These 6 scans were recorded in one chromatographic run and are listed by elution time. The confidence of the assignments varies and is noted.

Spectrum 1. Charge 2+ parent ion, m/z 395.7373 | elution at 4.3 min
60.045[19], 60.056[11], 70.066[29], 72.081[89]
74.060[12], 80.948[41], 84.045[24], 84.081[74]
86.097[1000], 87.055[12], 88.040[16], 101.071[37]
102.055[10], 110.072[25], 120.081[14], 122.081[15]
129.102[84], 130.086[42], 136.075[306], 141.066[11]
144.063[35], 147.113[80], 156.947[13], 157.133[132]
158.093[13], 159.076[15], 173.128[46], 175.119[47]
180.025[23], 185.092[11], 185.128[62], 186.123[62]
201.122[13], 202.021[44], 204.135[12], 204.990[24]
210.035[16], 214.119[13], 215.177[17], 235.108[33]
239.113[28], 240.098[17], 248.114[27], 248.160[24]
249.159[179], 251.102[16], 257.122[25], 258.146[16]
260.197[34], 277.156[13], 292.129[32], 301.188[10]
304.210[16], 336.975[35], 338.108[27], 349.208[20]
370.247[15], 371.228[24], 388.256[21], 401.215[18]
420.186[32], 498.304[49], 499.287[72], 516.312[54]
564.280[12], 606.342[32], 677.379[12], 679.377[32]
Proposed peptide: LASGLTTK (prob. 55%)
Assignments: 86.097 immonium L/I, 157.133 a2, 129.102 y1-18, 147.113 y1, 84.081 immonium K-17, 185.128 b2, 130.086 y1-17, 606.342 y6, 248.160 y2, 349.208 y3, 60.045 immonium S, 258.146 int(SGL), 159.076 int(AS), 677.379 y7, 74.060 immonium T, 141.066 int(AS-18)

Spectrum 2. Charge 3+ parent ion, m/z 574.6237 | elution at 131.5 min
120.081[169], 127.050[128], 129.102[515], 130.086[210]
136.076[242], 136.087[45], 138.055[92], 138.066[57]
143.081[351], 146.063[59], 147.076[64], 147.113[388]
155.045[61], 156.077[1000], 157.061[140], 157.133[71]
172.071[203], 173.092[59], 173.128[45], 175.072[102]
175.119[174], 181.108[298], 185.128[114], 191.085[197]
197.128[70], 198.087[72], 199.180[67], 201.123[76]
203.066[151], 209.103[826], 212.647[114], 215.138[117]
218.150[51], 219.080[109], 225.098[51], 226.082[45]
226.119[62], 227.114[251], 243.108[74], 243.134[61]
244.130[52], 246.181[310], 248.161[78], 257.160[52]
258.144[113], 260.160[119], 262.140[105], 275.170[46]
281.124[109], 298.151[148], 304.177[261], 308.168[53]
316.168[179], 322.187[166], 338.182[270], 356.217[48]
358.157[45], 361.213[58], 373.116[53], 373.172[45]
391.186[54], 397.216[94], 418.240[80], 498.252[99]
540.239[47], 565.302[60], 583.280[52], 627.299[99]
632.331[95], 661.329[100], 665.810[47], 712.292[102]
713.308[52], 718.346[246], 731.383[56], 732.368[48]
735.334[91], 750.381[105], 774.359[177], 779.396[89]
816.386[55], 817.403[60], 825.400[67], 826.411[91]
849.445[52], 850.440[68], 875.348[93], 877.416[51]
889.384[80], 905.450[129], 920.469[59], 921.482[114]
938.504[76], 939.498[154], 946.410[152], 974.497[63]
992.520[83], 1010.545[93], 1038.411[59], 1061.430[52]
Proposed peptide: AVHPGGDTVAVGGADGSVR (prob. 90%)
Assignments: 718.346 y8, 175.119 y1, 905.450 b10, 661.329 y7, 735.334 b8, 418.240 y4, 817.403 y9, 361.213 y3, 816.386 b9-18, 308.168 b3, 257.160 y2-17

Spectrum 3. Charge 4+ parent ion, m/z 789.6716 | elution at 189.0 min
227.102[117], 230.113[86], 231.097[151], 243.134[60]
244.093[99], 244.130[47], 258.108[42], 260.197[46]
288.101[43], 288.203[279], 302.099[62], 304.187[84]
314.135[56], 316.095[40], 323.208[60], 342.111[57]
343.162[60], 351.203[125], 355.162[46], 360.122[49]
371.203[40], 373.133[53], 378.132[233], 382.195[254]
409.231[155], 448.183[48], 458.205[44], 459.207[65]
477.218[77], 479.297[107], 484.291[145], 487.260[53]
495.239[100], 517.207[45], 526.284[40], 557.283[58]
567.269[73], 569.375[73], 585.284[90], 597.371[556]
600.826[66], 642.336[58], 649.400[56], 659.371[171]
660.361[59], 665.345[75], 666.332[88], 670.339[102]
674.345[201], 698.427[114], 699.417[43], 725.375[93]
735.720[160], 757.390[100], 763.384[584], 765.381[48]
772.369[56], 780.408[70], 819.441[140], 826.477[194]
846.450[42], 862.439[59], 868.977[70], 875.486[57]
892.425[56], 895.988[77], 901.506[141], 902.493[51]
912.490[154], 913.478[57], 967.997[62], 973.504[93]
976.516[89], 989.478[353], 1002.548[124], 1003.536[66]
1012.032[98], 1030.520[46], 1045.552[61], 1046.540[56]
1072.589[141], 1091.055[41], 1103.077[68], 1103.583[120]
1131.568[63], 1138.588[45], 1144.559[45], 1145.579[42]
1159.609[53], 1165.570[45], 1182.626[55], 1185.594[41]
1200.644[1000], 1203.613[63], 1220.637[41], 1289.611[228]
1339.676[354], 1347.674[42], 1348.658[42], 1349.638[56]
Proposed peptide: RDVLITQM(ox)GTAQSVGLKPGPVPEPGAEPHR with an M+2 precursor (prob. 99%)
Assignments: 763.384 y7, 597.371 b5, 1339.676 y13, 989.478 y9, 382.195 y7^2, 826.477 b7, 409.231 y3, 912.490 y18^2, 484.291 b4, 819.441 y16^2, 351.203 int(PGPV), 1103.583 a10, 698.427 b6, 670.339 y13^2, 495.239 y9^2, 1012.032 y20^2, 725.375 y14-18^2, 973.504 b8, 976.516 y19^2, 666.332 y6, 230.113 int(GTA), 569.375 a5, 868.977 y17^2, 1003.536 y20-17^2, 1131.568 b10, 967.997 y19-17^2, 557.283 b10-18^2, 892.425 y8, 487.260 b8^2, 244.130 int(SVG), 1030.520 b9, 355.162 int(EPGA), 258.108 int(GAE), 1185.594 y11, 371.203 b3

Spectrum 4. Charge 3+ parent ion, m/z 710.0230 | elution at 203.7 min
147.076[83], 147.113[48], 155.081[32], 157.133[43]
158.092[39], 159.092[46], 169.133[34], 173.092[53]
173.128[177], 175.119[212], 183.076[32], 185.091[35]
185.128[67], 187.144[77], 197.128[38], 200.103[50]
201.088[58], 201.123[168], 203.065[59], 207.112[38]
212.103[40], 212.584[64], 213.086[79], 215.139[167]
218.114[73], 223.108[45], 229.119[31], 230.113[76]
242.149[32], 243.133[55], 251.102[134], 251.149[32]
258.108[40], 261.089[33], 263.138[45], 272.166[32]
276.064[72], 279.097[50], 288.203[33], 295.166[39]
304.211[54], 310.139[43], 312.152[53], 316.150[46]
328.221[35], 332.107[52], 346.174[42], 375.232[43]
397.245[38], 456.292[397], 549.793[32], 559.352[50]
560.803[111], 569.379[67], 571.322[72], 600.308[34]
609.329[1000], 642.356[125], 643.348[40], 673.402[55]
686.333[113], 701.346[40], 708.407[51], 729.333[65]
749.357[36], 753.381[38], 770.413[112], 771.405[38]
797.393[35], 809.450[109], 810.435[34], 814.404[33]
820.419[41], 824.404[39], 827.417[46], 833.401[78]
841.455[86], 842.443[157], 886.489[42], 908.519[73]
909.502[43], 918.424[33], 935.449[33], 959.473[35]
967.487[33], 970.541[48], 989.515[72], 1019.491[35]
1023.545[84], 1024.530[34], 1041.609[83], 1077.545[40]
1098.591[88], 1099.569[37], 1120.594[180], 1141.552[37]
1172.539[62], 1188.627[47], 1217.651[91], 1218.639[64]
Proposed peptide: IAQSEAELISDEAQADPALR with an M+1 precursor (prob. 99%)
Assignments: 456.292 y4, 175.119 y1, 642.356 y6, 770.413 y7, 841.455 y8, 571.322 y5, 185.128 b2, 729.333 b7, 1172.539 y11, 157.133 a2, 701.346 a7, 824.404 b8-18, 158.092 y1-17, 753.381 y7-17, 1024.530 b10-18, 288.203 y2

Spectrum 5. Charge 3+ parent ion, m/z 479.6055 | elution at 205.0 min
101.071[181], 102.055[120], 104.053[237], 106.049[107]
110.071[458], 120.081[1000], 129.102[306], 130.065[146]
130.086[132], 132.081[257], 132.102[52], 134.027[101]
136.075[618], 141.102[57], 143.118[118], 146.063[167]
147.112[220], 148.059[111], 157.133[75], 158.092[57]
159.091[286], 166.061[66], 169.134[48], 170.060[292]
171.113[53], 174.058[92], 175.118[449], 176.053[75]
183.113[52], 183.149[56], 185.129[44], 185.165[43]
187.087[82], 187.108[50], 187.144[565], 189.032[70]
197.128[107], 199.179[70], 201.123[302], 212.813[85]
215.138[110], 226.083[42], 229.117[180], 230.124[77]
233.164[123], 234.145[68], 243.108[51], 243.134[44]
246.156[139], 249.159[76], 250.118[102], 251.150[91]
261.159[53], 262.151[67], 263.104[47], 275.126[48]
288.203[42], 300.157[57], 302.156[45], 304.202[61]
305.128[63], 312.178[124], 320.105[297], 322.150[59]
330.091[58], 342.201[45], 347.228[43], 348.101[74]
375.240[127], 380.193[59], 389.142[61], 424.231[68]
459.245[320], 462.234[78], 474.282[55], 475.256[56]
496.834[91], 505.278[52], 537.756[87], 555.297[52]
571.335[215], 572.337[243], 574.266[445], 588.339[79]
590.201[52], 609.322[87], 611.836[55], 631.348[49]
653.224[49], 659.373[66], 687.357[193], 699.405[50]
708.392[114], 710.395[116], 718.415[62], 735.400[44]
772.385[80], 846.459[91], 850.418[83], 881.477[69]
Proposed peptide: TLLDLYDKINTK (prob. 65%)
Assignments: 136.075 immonium Y, 187.144 a2, 129.102 y1-18, 147.112 y1, 130.086 y1-17, 215.138 b2, 197.128 b2-18, 881.477 y7, 659.373 y11-18^2, 718.415 y6, 611.836 y10^2, 555.297 y9^2

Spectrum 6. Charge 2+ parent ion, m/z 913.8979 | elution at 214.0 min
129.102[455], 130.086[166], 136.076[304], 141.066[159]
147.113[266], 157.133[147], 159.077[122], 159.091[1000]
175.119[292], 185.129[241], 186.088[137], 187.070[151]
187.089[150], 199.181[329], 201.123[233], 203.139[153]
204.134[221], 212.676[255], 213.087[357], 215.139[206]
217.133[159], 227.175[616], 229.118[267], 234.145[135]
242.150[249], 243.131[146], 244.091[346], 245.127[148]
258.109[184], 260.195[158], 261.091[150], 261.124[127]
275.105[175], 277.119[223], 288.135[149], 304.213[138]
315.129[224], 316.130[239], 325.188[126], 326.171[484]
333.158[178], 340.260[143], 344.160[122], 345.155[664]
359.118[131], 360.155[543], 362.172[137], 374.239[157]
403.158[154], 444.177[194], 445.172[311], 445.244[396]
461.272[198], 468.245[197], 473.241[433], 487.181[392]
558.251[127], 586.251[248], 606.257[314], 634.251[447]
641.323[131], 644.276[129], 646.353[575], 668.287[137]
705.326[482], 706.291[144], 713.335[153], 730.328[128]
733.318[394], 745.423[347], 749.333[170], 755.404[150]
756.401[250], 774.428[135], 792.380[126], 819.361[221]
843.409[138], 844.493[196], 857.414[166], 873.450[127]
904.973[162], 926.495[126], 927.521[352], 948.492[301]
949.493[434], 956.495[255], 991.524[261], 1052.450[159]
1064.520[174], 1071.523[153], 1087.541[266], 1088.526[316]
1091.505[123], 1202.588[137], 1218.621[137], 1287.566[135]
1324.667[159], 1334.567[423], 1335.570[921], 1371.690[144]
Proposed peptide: unidentified

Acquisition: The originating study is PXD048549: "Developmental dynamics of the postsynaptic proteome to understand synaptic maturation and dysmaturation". Organisms in this study: Callithrix jacchus and Mus musculus. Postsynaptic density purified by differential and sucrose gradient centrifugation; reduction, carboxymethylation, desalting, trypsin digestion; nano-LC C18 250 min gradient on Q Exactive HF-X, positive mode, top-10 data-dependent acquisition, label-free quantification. Experimental condition: health: normal; time: adult; extract: postsynaptic density fraction. Proteolytic enzyme: trypsin. Mass spectrometer Q Exactive HF-X, fragmentation HCD.